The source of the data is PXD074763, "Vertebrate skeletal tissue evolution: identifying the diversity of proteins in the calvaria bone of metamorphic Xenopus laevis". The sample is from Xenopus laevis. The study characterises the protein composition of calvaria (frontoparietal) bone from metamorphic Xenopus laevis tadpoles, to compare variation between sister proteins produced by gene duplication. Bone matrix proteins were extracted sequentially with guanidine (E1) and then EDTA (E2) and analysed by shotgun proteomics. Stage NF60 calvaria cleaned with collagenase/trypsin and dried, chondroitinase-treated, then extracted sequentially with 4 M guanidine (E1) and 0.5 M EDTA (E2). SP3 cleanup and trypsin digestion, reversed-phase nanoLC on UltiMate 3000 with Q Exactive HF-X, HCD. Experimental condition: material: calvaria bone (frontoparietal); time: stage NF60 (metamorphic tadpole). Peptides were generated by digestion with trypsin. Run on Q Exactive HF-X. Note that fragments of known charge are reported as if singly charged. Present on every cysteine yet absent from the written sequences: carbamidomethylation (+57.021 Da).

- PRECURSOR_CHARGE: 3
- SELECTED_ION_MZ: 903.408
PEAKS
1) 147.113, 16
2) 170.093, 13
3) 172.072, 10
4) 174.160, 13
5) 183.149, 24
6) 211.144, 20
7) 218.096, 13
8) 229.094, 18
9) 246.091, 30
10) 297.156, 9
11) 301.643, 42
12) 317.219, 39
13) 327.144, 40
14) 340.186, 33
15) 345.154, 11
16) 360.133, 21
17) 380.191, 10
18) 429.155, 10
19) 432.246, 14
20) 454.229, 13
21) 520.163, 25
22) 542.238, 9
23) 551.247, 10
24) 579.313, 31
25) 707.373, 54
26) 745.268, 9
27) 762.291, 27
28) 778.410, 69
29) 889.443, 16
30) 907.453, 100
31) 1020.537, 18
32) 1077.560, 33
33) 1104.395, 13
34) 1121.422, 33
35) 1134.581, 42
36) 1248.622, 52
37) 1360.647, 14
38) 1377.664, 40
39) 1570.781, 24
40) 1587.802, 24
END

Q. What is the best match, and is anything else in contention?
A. NMNCIEMGGNPLENGGIEAGAFDGLK, 99%

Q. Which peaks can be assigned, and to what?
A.
147.113: y1
172.072: int(GN)
183.149: int(PL-CO)
211.144: int(PL)
218.096: a2
229.094: int(GGN)
246.091: b2
317.219: y3
340.186: int(PLE)
360.133: b3
432.246: y4
454.229: y9++
520.163: b4
579.313: y5
707.373: y7
745.268: b6-NH3
762.291: b6
778.410: y8
889.443: y9-H2O
907.453: y9
1020.537: y10
1077.560: y11
1104.395: b10-NH3
1121.422: b10
1134.581: y12
1248.622: y13
1360.647: y14-NH3
1377.664: y14
1570.781: y16-NH3
1587.802: y16